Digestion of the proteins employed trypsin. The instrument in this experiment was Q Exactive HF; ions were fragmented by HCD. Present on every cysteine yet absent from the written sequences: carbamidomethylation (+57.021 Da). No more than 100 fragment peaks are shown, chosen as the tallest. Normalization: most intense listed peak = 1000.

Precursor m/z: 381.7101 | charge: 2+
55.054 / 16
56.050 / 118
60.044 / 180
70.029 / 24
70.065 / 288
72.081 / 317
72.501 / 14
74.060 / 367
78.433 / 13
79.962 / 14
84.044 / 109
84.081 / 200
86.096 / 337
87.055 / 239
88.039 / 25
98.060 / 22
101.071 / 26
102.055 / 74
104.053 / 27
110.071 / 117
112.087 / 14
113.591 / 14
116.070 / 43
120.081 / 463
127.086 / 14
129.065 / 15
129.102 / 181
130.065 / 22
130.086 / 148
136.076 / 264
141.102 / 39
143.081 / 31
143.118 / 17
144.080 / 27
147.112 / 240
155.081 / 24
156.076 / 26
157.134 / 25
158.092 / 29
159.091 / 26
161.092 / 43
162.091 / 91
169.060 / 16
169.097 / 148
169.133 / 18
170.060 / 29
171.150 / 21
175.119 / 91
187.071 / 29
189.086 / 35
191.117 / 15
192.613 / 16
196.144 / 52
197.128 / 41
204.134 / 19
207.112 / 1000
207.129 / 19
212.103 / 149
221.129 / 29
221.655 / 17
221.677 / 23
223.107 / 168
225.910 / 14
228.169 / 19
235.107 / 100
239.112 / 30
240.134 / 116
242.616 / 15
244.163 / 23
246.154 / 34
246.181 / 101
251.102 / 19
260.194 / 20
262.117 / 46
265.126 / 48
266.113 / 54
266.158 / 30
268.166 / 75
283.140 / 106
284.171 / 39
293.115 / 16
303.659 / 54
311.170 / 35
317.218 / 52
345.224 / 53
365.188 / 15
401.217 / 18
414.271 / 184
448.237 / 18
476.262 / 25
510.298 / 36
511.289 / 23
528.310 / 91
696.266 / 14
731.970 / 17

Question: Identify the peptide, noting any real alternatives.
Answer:
* SFNPAVK, very high, 98%

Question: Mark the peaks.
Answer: 60.044: a1; 70.065: P immonium; 72.081: V immonium; 84.081: K-NH3 immonium; 87.055: N immonium; 120.081: F immonium; 129.102: y1-H2O; 130.086: y1-NH3; 141.102: internal-PA-CO; 147.112: y1; 169.097: internal-PA; 207.112: a2; 212.103: internal-NP; 228.169: y2-H2O; 235.107: b2; 246.181: y2; 262.117: internal-FN; 268.166: internal-PAV; 283.140: internal-NPA; 317.218: y3; 414.271: y4; 511.289: y5-NH3; 528.310: y5

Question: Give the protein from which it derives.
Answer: FMR1-interacting protein NUFIP1 (NUFIP1, Q9UHK0, Homo sapiens), residues 133 to 139.